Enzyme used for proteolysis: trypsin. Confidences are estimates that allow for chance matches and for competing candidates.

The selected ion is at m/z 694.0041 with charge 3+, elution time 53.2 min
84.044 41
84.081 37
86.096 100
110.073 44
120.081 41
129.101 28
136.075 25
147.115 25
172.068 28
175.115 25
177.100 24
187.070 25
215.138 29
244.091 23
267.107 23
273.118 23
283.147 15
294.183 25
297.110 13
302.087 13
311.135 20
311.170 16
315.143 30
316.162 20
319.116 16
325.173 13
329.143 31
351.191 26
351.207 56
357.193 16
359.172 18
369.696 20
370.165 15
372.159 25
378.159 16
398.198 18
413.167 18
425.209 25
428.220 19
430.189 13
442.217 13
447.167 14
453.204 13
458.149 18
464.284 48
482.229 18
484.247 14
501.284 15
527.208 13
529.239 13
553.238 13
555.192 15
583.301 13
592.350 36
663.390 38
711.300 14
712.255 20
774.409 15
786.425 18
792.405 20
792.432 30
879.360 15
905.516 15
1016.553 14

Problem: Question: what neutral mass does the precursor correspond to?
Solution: It comes to 2078.990 Da, via (m/z − 1.00728) × 3.

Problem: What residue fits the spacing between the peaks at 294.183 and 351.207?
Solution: Here the gap is 57.024, a match for glycine (G) with its residue mass of 57.021.

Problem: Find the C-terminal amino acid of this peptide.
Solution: K (lysine).

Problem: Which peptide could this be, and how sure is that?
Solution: GNTSDDASLADQIEAGAIGFK
ID confidence: firm, 99%

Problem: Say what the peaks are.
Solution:
- 147.115: y1
- 294.183: y2
- 351.207: y3
- 464.284: y4
- 592.350: y6
- 663.390: y7
- 792.432: y8
- 905.516: y9
- 273.118: b3
- 129.101: y1-H2O
- 774.409: y8-H2O
- 1016.553: y10-NH3
- 458.149: b5-NH3
- 329.143: internal EAGA
- 428.220: internal LADQ
- 84.044: imm E-H2O
- 84.081: imm K-NH3
- 86.096: imm L/I
- 120.081: imm F

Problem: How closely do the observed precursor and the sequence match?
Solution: Expected m/z 693.9992; deviation +7.1 ppm.

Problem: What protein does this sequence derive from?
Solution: Urease subunit beta (ureB, B7U8J3, Helicobacter pylori), residues 199 to 219.